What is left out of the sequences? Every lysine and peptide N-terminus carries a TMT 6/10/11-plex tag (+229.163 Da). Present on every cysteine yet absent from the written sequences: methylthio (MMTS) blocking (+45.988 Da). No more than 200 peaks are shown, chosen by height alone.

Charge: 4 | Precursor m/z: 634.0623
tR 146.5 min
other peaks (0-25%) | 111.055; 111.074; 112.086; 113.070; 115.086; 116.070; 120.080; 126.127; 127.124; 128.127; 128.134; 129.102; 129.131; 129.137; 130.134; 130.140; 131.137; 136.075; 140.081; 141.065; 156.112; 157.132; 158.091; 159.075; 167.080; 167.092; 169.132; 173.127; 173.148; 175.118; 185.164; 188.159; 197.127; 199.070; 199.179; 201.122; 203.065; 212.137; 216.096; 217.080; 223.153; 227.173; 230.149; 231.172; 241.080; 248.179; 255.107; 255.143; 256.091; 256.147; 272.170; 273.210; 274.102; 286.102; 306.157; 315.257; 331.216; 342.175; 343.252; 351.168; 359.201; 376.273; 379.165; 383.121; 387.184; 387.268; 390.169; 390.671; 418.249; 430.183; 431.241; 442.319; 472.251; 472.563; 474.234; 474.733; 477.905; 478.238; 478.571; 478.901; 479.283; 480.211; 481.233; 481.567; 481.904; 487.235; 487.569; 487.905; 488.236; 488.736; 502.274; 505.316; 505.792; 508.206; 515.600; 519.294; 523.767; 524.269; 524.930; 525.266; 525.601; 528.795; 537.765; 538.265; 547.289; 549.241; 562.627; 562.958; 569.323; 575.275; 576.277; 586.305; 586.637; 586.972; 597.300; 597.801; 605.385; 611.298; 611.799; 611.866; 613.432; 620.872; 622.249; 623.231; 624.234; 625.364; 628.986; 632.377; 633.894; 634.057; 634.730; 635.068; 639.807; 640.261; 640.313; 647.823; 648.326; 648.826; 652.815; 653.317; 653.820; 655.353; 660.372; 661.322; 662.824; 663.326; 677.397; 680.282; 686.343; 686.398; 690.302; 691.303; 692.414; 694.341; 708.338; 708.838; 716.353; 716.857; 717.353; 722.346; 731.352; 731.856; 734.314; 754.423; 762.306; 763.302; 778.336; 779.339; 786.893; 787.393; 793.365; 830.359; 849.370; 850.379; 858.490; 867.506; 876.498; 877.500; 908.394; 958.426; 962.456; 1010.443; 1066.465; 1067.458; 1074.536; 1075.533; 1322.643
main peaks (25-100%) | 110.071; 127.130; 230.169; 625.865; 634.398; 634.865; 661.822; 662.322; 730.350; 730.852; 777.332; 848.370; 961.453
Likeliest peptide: CEDRPVVFTHLLASDSESPR
Assignment confidence: 99%
Formula: C105[13C]4H174N29[15N]O35S2; Intensity explained: 63%
Assignments: y1+ (175.118), y2+ (272.170), y3+ (359.201), y5+ (575.275), y6+ (690.302), y7+ (777.332), y8+ (848.370), y9+ (961.453), y9++ (481.233), b1+ (379.165), b2+ (508.206), b3+ (623.231), b4++ (390.169), b7++ (537.765), b8++ (611.298), b9+ (1322.643), b9++ (661.822), b10++ (730.350), b10+++ (487.235), b11++ (786.893), b11+++ (524.930), b12+++ (562.627), b13+++ (586.305), y1-NH3+ (158.091), y2-NH3+ (255.143), y3-NH3+ (342.175), y8-H2O+ (830.359), y11-H2O++ (597.300), y12-H2O++ (647.823), b4-NH3+ (762.306), b5-NH3++ (430.183), b6-NH3+ (958.426), b9-H2O++ (652.815), a1+ (351.168), a2+ (480.211), prec++++ (634.057), int AS-H2O (141.065), int AS (159.075), int PV-CO (169.132), int PV (197.127), int SE-H2O (199.070), int LL-CO (199.179), int SD (203.065), int SE (217.080), int LL (227.173), int ASD-H2O (256.091), int ASD (274.102), int LASD (387.184), immonium H (110.071), immonium R-NH3 (112.086), immonium F (120.080), intact tag (230.169), reporter ion (126.127), reporter ion (127.124), reporter ion (127.130), reporter ion (128.127), reporter ion (128.134), reporter ion (129.131), reporter ion (129.137), reporter ion (130.134), reporter ion (130.140), reporter ion (131.137), immonium H M+1 (111.074), intact tag M+1 (231.172), y2-NH3+ M+1 (256.147), b4++ M+1 (390.671), b10+++ M+1 (487.569), b10+++ M+2 (487.905), b10+++ M+3 (488.236), b11+++ M+1 (525.266), b11+++ M+2 (525.601), b7++ M+1 (538.265), b12+++ M+1 (562.958), y5+ M+1 (576.277), b13+++ M+1 (586.637), b13+++ M+2 (586.972), y11-H2O++ M+1 (597.801), b8++ M+1 (611.799), b3+ M+1 (624.234), y12-H2O++ M+1 (648.326), y12-H2O++ M+2 (648.826), b9-H2O++ M+1 (653.317), b9-H2O++ M+2 (653.820), b9++ M+1 (662.322), b9++ M+2 (662.824), b9++ M+3 (663.326), y6+ M+1 (691.303), b10++ M+1 (730.852), b10++ M+2 (731.352), b10++ M+3 (731.856), y7+ M+1 (778.336), y7+ M+2 (779.339), b11++ M+1 (787.393), y8+ M+1 (849.370), y8+ M+2 (850.379), y9+ M+1 (962.456)

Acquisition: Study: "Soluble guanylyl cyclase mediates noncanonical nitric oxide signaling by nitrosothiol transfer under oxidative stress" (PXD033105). Organisms in this study: Mus musculus and Rattus norvegicus. Protein cleavage by trypsin. The mass spectrometer was Q Exactive HF.